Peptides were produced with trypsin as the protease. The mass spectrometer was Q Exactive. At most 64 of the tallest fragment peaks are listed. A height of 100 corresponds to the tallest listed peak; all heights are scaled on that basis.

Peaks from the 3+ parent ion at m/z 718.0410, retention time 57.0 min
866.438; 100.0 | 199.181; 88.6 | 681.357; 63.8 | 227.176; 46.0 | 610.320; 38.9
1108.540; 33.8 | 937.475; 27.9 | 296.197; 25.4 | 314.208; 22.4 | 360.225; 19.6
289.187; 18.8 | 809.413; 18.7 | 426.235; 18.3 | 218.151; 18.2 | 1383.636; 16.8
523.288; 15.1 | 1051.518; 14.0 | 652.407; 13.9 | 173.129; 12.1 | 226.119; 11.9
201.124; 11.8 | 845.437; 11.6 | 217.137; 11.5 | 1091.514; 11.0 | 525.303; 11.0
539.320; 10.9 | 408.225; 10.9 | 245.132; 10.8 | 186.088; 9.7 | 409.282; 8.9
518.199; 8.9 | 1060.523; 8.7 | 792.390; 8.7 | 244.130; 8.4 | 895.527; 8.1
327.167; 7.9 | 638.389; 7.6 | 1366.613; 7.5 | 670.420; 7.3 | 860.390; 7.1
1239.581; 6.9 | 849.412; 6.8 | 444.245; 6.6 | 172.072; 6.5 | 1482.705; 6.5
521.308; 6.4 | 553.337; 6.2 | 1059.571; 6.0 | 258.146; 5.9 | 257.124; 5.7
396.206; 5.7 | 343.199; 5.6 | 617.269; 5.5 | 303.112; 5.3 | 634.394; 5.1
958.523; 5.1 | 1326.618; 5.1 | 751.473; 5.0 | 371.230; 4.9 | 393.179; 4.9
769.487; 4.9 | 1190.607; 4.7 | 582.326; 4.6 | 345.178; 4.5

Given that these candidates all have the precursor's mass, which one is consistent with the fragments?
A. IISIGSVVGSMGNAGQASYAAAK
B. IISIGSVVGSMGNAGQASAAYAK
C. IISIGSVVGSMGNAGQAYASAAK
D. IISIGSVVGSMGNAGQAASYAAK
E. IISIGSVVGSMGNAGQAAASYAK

A, peptide IISIGSVVGSMGNAGQASYAAAK. The b and y ion matches total 19 for A, 17 for B, 17 for C, 17 for D and 16 for E.

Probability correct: 0.99
Labelled peaks: {"int(GN)": 172.072, "int(NA)": 186.088, "a2": 199.181, "y2-NH3": 201.124, "y2": 218.151, "int(GSV-H2O)": 226.119, "b2": 227.176, "int(GSV)": 244.130, "int(AGQ)": 257.124, "int(SIG)": 258.146, "y3": 289.187, "b3-H2O": 296.197, "int(MGN)": 303.112, "b3": 314.208, "y4-NH3": 343.199, "int(SIGS)": 345.178, "y4": 360.225, "int(ISIG)": 371.230, "int(ASYA)": 393.179, "y8-H2O++": 396.206, "b4-H2O": 409.282, "y5": 523.288, "b6-H2O": 553.337, "y6": 610.320, "b7-H2O": 652.407, "b7": 670.420, "y7": 681.357, "b8-H2O": 751.473, "b8": 769.487, "y8-NH3": 792.390, "y8": 809.413, "y9-NH3": 849.412, "y9": 866.438, "b10-H2O": 895.527, "y10": 937.475, "y11": 1051.518, "y12-NH3": 1091.514, "y12": 1108.540, "y13": 1239.581, "y14": 1326.618, "y15-NH3": 1366.613, "y15": 1383.636, "y16": 1482.705}